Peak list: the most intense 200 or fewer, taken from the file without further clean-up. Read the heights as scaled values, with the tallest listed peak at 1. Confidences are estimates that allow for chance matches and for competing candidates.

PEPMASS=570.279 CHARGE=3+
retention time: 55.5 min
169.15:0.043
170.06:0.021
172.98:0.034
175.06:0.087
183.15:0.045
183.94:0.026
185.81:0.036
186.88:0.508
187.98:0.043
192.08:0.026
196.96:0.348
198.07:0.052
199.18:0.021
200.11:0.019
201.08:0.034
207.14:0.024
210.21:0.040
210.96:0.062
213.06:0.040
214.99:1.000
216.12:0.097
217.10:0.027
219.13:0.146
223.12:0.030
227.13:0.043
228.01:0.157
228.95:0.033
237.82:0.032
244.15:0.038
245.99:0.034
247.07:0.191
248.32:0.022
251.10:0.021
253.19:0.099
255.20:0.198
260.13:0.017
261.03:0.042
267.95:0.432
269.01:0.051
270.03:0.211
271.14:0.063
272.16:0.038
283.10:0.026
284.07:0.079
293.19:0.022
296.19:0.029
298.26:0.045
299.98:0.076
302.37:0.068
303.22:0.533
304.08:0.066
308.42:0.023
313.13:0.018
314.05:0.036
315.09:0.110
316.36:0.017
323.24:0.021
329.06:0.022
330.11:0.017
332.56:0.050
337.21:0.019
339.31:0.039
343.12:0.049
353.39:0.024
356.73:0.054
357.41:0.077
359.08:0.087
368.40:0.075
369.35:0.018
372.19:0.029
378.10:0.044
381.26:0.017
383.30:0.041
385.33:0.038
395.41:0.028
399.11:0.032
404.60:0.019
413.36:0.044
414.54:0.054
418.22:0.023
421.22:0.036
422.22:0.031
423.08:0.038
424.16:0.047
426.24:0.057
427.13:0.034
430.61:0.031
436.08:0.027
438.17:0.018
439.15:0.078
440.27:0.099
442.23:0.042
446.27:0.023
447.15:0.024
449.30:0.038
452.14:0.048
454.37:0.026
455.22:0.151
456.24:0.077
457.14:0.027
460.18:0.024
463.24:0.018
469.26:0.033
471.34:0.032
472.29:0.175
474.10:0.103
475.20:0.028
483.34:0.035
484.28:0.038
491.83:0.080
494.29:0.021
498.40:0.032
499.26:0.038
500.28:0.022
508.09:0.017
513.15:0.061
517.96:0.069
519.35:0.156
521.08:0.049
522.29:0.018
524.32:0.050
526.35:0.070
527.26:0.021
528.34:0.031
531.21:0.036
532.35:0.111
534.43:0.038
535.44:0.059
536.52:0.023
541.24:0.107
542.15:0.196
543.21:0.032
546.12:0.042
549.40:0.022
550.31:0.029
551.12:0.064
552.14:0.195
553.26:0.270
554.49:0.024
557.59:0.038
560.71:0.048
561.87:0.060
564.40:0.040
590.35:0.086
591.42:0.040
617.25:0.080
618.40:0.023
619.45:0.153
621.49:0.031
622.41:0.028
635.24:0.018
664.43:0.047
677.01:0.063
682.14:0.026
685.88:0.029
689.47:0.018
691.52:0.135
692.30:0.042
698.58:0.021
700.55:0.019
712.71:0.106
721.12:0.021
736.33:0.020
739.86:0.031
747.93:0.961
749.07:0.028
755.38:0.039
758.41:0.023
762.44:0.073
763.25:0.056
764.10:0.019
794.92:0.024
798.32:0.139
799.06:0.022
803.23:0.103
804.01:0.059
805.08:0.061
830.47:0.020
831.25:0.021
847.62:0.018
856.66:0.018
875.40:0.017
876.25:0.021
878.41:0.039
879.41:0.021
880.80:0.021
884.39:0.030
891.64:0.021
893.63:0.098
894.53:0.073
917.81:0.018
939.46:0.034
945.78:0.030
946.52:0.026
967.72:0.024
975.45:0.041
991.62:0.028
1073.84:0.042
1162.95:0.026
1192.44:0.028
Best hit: LTAADYEDNVAQDKR
Match probability: 0.99
Modified residues: none | Theoretical neutral mass: 1707.8064 Da | Intensity explained: 29% | Protein match: 2-methylcitrate dehydratase (prpD, Q8X693) | Residues: 361-375 | Taxon: Escherichia coli
Annotated peaks: 175.06 -> y1 | 186.88 -> a2 | 214.99 -> b2 | 303.22 -> y2 | 359.08 -> y9+++ or y6++ | 418.22 -> y3 | 440.27 -> b8++ | 472.29 -> b5 | 617.25 -> y5 | 618.40 -> y5 isotope | 619.45 -> y10++ | 712.71 -> y12++ | 747.93 -> y13++ | 798.32 -> y14++ | 830.47 -> y7

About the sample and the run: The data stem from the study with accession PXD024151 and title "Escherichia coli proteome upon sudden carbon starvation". The sample was sourced from Escherichia coli. Sample conditions: material: cells. The protease here was trypsin. Acquisition details: instrument LTQ Orbitrap Elite, fragmentation CID. Fragment tolerance: 0.5 m/z.